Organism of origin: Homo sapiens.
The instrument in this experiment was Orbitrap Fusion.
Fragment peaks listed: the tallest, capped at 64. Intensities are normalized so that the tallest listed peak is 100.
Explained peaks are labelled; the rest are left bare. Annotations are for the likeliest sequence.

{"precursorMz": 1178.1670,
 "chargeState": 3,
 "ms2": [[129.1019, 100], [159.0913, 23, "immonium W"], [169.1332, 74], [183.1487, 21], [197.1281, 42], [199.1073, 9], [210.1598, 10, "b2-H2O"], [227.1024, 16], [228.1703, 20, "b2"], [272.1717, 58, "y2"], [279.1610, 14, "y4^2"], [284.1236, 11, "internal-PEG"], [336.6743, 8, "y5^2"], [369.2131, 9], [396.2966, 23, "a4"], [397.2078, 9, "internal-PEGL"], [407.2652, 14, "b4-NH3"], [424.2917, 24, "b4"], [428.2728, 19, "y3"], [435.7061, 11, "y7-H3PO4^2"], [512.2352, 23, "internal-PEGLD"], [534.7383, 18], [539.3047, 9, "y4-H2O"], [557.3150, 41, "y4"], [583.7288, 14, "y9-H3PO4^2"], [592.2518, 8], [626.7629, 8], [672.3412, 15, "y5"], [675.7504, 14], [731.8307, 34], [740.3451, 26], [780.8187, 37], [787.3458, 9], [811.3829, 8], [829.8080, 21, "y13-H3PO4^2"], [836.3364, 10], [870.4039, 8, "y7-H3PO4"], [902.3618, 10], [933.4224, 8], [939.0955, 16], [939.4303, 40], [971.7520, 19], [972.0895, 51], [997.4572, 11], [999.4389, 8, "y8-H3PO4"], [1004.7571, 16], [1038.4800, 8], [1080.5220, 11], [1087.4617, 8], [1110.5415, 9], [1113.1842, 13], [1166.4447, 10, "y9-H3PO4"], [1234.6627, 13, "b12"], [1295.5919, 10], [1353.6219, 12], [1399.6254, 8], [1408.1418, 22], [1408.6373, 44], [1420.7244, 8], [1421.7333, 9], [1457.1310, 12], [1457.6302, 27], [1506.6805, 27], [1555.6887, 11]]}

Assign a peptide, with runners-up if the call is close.
1. KVPVPEGLDLDAWINEPLS[Phospho]DS[Phospho]ES[Phospho]EDERPR (secure)

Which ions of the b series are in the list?
b2, b4 and b12.